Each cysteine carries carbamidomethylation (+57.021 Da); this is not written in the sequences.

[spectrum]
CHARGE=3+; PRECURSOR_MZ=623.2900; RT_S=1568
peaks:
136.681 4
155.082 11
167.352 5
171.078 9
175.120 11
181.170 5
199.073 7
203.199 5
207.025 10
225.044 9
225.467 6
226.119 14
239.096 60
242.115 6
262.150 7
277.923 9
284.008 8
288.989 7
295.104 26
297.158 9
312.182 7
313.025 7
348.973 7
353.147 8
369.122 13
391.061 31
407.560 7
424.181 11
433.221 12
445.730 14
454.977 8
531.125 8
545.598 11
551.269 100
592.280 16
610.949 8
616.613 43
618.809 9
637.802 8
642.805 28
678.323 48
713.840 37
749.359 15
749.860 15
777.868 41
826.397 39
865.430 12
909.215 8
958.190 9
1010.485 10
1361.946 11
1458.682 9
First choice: ESPGAAATSSSGPQ(deam)AQQHR (confidence 0.40); or ESPGAAATSSSGPQAQ(deam)QHR (confidence 0.25); or ESPGAAATSSSGPQAQQ(deam)HR (confidence 0.25)
The site of the modification is ambiguous.
Protein match: 7SK snRNA methylphosphate capping enzyme (MEPCE, Q7L2J0) | Residues: 68-86 | Species: Homo sapiens | Observed mass: 1866.848 Da
Annotated peaks for the leading candidate: {"int(PG)": 155.082, "y1": 175.120, "b2-H2O": 199.073, "int(PGA)": 226.119, "int(SPG)": 242.115, "int(PGAA)": 297.158, "y2": 312.182, "b4-H2O": 353.147, "b5-H2O": 424.181, "y7^2": 433.221, "y4-NH3": 551.269, "y11^2": 592.280, "y12^2": 642.805, "y13^2": 678.323, "y14^2": 713.840, "y15^2": 749.359, "y15^2 iso1": 749.860, "y16^2": 777.868, "y17^2": 826.397, "y7": 865.430}

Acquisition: Biological source: Homo sapiens. Peptides were produced with trypsin as the protease. The fragmentation method was HCD.